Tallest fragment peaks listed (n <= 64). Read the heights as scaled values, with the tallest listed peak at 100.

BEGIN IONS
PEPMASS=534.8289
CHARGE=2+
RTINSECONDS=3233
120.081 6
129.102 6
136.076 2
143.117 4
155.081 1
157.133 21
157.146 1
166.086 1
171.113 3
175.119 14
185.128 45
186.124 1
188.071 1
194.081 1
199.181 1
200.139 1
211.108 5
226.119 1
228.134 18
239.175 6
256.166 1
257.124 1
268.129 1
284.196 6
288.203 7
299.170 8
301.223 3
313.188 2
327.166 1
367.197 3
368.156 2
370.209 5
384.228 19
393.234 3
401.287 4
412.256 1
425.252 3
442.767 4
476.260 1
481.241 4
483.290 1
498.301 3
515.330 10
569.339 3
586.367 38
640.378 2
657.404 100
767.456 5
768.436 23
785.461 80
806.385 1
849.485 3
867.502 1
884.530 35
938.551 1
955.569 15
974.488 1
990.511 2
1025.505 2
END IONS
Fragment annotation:
- 143.117: internal AV-CO
- 157.133: a2+
- 171.113: internal AV
- 175.119: y1+
- 185.128: b2+
- 200.139: internal VQ-CO
- 228.134: internal VQ
- 257.124: internal AAN
- 284.196: b3+
- 288.203: y2+
- 299.170: internal AVQ
- 370.209: internal AVQA
- 393.234: y7++
- 401.287: y3+
- 412.256: b4+
- 442.767: y8++
- 483.290: b5+
- 498.301: y4-NH3+
- 515.330: y4+
- 569.339: y5-NH3+
- 586.367: y5+
- 640.378: y6-NH3+
- 657.404: y6+
- 768.436: y7-NH3+
- 785.461: y7+
- 867.502: y8-NH3+
- 884.530: y8+
- 955.569: y9+
Matches:
1. LAVQAANLLR | very high
Molecular formula: C47H85N15O13; Precursor mass error: -1.8 ppm; Backbone bonds with an ion: 9 of 9; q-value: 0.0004; Neutral mass: 1067.643 Da

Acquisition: The protein sample was treated with trypsin for digestion. The peptide ions were fragmented by HCD; the mass spectrometer was Q Exactive.